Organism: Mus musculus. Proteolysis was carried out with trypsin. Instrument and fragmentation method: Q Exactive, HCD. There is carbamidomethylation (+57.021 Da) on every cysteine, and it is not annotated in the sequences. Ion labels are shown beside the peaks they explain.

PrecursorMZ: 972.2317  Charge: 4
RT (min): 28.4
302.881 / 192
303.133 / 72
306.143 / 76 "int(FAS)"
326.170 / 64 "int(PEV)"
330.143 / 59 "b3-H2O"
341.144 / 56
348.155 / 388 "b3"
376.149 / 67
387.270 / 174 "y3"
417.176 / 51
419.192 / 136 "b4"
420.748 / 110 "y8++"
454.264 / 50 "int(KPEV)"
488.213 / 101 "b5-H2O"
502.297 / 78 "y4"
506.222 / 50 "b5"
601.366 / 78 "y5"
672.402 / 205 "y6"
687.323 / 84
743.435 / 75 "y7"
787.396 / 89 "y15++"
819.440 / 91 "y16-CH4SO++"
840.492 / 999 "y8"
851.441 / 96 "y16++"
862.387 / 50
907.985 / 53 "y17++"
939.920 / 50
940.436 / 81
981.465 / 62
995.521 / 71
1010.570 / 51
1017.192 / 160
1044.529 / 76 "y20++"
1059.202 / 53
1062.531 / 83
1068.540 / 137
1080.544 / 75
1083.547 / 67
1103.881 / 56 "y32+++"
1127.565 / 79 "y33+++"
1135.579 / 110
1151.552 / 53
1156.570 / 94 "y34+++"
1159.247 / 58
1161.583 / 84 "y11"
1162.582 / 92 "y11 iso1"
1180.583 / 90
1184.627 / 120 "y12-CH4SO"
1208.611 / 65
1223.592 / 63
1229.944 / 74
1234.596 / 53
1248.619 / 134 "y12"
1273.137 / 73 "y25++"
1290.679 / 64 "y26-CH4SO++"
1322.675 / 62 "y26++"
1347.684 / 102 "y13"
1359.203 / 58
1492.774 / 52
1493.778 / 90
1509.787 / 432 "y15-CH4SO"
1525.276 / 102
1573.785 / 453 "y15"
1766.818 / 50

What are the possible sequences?
AEFASACTPGLHVDLSAAGSEIKPEVSSSM(ox)PAAVDVLR
ID confidence: very strong
Alternatives: none in contention

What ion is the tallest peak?
The peak at m/z 840.492 is the ion y8, which here means the last 8 residues (PAAVDVLR), charge 1+.